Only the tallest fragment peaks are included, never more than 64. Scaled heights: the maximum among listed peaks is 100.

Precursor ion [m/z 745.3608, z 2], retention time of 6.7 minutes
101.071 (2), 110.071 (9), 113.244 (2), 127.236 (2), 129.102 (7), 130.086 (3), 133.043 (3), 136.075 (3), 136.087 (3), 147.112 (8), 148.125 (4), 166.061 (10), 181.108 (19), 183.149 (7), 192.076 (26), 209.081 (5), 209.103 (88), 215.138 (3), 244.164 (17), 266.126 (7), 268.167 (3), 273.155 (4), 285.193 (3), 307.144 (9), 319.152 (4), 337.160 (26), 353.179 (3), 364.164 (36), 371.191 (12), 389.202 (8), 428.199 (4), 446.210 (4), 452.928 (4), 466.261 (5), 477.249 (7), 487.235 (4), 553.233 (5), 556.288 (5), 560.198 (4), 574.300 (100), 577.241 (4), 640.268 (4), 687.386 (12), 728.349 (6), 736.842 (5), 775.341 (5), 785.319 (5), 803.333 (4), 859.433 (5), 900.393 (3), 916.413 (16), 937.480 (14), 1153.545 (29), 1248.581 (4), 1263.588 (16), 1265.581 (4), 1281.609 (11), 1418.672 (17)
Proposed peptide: AHQSESYLPIGC(+57.02)K
Certainty: confident, 99%
Mods: carbamidomethylation on C12; Elemental formula: C64H100N18O21S; Monoisotopic mass: 1488.7031 Da; Mass error: +2.6 ppm; Share of listed intensity explained: 73%; Backbone bonds with an ion: 11 of 12; Observed mass: 1488.707 Da
Fragment ions: 574.300 y5 | 209.103 b2 | 364.164 y3 | 1153.545 y10 | 337.160 b3 | 181.108 a2 | 1418.672 y12 | 1263.588 y11-H2O | 916.413 b8 | 937.480 y8 | 687.386 y6 | 1281.609 y11 | 110.071 imm H | 307.144 y2 | 147.112 y1 | 266.126 HQ internal | 129.102 y1-H2O | 477.249 y4 | 553.233 b5 | 785.319 b7-H2O | 736.842 p-NH3++ | 640.268 b6 | 319.152 b3-H2O | 803.333 b7 | 133.043 imm C(cam) | 136.075 imm Y | 268.167 PIG internal | 130.086 y1-NH3 | 101.071 imm Q

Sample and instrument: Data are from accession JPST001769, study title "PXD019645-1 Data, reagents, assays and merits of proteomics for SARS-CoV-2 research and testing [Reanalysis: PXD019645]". The proteins underwent trypsin digestion. The peptides were measured on Orbitrap Fusion Lumos.